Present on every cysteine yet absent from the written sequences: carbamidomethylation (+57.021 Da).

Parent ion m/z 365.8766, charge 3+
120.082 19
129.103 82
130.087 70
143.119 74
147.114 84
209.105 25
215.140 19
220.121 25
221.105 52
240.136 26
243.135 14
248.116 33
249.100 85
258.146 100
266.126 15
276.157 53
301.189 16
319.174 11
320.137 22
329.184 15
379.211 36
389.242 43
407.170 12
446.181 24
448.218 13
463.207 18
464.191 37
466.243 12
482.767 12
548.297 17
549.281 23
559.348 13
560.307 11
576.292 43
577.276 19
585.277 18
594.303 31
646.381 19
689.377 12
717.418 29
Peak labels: 147.114: y(1); 276.157: y(2); 389.242: y(3); 559.348: y(5); 646.381: y(6); 717.418: y(7); 379.211: b(3); 594.303: b(6); 129.103: y(1)-H2O; 130.087: y(1)-NH3; 258.146: y(2)-H2O; 482.767: y(9)-H2O 2+; 576.292: b(6)-H2O; 577.276: b(6)-NH3; 689.377: b(7)-H2O; 209.105: int. HA; 215.140: int. IE-CO; 243.135: int. IE; 266.126: int. QH; 329.184: int. ASGI
Likeliest peptide: IQHASGIIEK
Match probability: 0.99
PTMs: none | Monoisotopic mass: 1094.6084 Da | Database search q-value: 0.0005 | Observed mass: 1094.608 Da | Order not shown by the fragments: I1-H3

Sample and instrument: Sample source (organism): Candidatus Kuenenia stuttgartensis. Sample details: run type: fraction series; strain: CSTR1; material: cell extract; extract: size exclusion fraction F17 (0.5 mL); fraction: F17. The peptides come from proteins digested with trypsin. Instrument and fragmentation method: Orbitrap Fusion, HCD.